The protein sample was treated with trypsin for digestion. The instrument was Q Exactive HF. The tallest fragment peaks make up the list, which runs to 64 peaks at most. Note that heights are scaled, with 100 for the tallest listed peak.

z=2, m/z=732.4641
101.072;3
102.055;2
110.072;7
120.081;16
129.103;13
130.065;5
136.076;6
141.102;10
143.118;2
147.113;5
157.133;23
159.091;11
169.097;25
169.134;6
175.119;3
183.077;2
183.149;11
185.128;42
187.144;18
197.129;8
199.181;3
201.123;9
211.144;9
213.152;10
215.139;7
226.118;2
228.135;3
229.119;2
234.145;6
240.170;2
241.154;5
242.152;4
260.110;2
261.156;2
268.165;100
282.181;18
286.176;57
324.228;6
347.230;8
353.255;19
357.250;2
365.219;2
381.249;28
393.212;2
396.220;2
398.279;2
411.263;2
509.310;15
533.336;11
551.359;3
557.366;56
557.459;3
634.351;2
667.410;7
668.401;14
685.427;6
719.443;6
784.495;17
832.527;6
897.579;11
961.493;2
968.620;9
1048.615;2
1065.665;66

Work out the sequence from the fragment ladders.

Precursor at m/z 732.4641 and 2+, hence neutral mass 1462.914 Da.

y series, read from the C-terminus, starting from water plus a proton (19.018):
y1 147.113: +128.095 = K
y2 234.145: +87.032 = S
y3 347.230: +113.085 = L/I
y5 557.366: +210.136 = perhaps L/I + P (order unknown)
y6 685.427: +128.061 = Q
y7 784.495: +99.068 = V
y8 897.579: +113.084 = L/I
y9 968.620: +71.041 = A
y10 1065.665: +97.045 = P
MH+ - last y ion: 398.26 = a gap that this step does not resolve

b ladder, read from the N-terminal end, beginning with a proton (1.007):
b2 185.128: +184.121 = perhaps A + L/I (order unknown)
b3 286.176: +101.048 = T

Between the cleavages of b 286.176 and y 1065.665, by the precursor mass: 113.09 = L/I

So far the sequence reads [gap 184.121]TLPALVQ[gap 210.136]LSK, with masses in place of the unread parts. L stands for leucine or isoleucine, which have the same mass.

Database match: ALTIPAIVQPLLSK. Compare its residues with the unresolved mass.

AL accounts for the 184.121 gap (calc. 184.121).
PL accounts for the 210.136 gap (calc. 210.137).
Peptide mass: 1462.912 Da (calculated).

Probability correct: 99%
Fragment ions: 147.113 = y_1; 234.145 = y_2; 347.230 = y_3; 557.366 = y_5; 685.427 = y_6; 784.495 = y_7; 897.579 = y_8; 968.620 = y_9; 1065.665 = y_10; 533.336 = y_10++; 185.128 = b_2; 286.176 = b_3; 129.103 = y_1-H2O; 667.410 = y_6-H2O; 668.401 = y_6-NH3; 268.165 = b_3-H2O; 381.249 = b_4-H2O; 157.133 = a_2; 141.102 = internal-PA-CO; 169.097 = internal-PA; 183.149 = internal-IP-CO; 187.144 = internal-LT-CO; 197.129 = internal-LT-H2O; 201.123 = internal-LS; 211.144 = internal-IP; 215.139 = internal-LT; 226.118 = internal-QP; 228.135 = internal-VQ; 282.181 = internal-IPA; 324.228 = internal-PLL; 411.263 = internal-PLLS; 509.310 = internal-PAIVQ; 101.072 = immonium Q